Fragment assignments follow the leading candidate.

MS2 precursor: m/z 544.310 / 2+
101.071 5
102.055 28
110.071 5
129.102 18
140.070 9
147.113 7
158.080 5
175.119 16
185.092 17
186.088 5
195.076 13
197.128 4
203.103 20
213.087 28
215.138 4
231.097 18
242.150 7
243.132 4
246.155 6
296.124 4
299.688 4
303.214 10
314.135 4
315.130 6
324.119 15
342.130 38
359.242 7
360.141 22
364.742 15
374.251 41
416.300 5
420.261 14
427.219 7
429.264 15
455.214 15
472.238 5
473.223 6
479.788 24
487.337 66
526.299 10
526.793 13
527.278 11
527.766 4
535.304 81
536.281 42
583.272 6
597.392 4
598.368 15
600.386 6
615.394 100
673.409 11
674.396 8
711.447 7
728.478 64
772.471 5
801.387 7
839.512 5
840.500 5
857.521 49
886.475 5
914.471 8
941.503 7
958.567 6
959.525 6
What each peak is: [(147.113, "y1 +K"), (303.214, "y2 +R"), (374.251, "y3 +A"), (487.337, "y4 +I"), (615.394, "y5 +Q"), (728.478, "y6 +L"), (364.742, "y6^2+"), (857.521, "y7 +E"), (429.264, "y7^2+"), (958.567, "y8 +T"), (479.788, "y8^2+"), (231.097, "b2 +ET"), (360.141, "b3 +E"), (473.223, "b4 +L"), (941.503, "b8"), (129.102, "y1-18"), (598.368, "y5-17"), (299.688, "y5-17^2+"), (711.447, "y6-17"), (839.512, "y7-18"), (840.500, "y7-17"), (420.261, "y7-18^2+"), (213.087, "b2-18"), (342.130, "b3-18"), (455.214, "b4-18"), (583.272, "b5-18"), (102.055, "a1"), (203.103, "a2"), (535.304, "parent-18^2+"), (215.138, "int EL-28"), (242.150, "int LQ"), (243.132, "int EL"), (472.238, "int TELQ"), (101.071, "imm. Q")]
Assignment: ETELQIARK
Posterior probability: 0.99
Molecular formula: C46H82N14O16 | Share of listed intensity explained: 74% | Bonds covered: 8 of 8 | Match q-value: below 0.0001 | Source protein: Band 7 protein (Amuc_1175, B2URB5) | Species: Akkermansia muciniphila | Measured neutral mass: 1086.605 Da | Residues whose order the peaks leave open: none

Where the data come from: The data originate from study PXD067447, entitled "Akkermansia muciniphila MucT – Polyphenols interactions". Sampled organism(s): Akkermansia muciniphila ATCC BAA-835. Experimental condition: strain: MucT (ATCC BAA-835); material: cells; medium: basal medium; treatment: vehicle control; time: 21 h. Proteins were cut into peptides with trypsin. MS2 spectra: HCD, acquired on Orbitrap Exploris 480.